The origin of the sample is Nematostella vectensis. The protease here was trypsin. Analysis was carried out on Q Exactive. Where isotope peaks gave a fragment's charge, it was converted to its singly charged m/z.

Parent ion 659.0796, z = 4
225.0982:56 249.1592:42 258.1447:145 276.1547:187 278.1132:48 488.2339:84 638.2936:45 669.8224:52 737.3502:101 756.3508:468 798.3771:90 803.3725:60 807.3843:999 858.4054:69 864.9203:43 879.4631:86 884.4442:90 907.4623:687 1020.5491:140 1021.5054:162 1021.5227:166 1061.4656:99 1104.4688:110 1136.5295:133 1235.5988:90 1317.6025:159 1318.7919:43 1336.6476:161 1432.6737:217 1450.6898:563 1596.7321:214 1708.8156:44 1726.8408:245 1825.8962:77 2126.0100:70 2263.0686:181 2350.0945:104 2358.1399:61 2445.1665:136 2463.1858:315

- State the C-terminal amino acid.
  Lysine [K].

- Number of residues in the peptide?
  Residues: 24.

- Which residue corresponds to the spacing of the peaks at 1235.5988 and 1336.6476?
  A gap of 101.0488 fits threonine (T), residue mass 101.0477.

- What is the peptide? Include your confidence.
  GILSHNGEVIYNTVDHKPGNPDEK, 99%

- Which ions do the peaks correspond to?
  y2 at 276.1547 | y4 at 488.2339 | y7 at 756.3508 | y8 at 884.4442 | y9 at 1021.5054 | y10 at 1136.5295 | y11 at 1235.5988 | y12 at 1336.6476 | y13 at 1450.6898 | y14^2+ at 807.3843 | y15 at 1726.8408 | y16 at 1825.8962 | y19 at 2126.0100 | y20 at 2263.0686 | y21 at 2350.0945 | y22 at 2463.1858 | b9 at 907.4623 | b10 at 1020.5491 | b22 at 2358.1399 | y2-H2O at 258.1447 | y13-H2O at 1432.6737 | y14-NH3 at 1596.7321 | y15-H2O at 1708.8156 | y22-H2O at 2445.1665 | a9 at 879.4631 | internal-SH at 225.0982 | internal-YN at 278.1132

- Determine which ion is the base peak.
  Ion y14^2+ is the peak at m/z 807.3843: the last 14 residues (YNTVDHKPGNPDEK), charge 2+.